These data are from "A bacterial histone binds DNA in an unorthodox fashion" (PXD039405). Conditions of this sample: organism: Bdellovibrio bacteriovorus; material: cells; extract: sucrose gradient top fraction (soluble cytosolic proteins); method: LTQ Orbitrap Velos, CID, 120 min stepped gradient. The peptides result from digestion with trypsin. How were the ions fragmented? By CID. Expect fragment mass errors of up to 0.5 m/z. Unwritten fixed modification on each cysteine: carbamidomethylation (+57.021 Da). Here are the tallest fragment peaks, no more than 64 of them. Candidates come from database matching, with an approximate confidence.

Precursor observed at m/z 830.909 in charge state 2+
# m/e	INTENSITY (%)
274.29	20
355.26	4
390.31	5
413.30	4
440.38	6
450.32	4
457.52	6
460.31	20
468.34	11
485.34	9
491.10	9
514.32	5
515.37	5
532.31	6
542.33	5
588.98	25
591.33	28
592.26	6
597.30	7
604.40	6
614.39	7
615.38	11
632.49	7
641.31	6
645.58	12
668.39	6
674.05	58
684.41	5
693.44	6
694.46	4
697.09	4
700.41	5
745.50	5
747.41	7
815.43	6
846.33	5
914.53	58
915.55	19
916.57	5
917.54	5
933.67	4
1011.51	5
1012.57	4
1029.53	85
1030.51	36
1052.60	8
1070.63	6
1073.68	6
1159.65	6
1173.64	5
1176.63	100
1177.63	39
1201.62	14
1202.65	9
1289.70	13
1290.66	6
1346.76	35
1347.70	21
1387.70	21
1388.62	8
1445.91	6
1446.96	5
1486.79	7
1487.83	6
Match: TNVGLFDVSHMGEVR - firm, 99%
Modifications: none
Calculated monoisotopic mass: 1659.8039 Da
Explained intensity: 83%
Cleavages seen: 12 of 14
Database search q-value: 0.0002
Source protein: Aminomethyltransferase (gcvT, Q6MQ03)
Residues: 41-55
Organism: Bdellovibrio bacteriovorus
Fragment ions: 274.29 is y2+; 355.26 is b4-NH3+; 460.31 is y4+; 468.34 is b5-NH3+; 485.34 is b5+; 588.98 is y10++; 591.33 is y5+; 592.26 is y5+ isotope; 604.40 is a6+; 614.39 is b6-H2O+; 615.38 is b6-NH3+; 632.49 is b6+; 645.58 is y11++; 674.05 is y12++; 747.41 is b7+; 815.43 is y7+; 914.53 is y8+; 933.67 is b9+; 1011.51 is y9-H2O+; 1029.53 is y9+; 1030.51 is y9+ isotope; 1052.60 is b10-H2O+; 1070.63 is b10+; 1159.65 is y10-NH3+; 1173.64 is a11+; 1176.63 is y10+; 1177.63 is y10+ isotope; 1201.62 is b11+; 1202.65 is b11+ isotope; 1289.70 is y11+; 1290.66 is y11+ isotope; 1346.76 is y12+; 1347.70 is y12+ isotope; 1387.70 is b13+; 1388.62 is b13+ isotope; 1445.91 is y13+; 1446.96 is y13+ isotope; 1486.79 is b14+; 1487.83 is b14+ isotope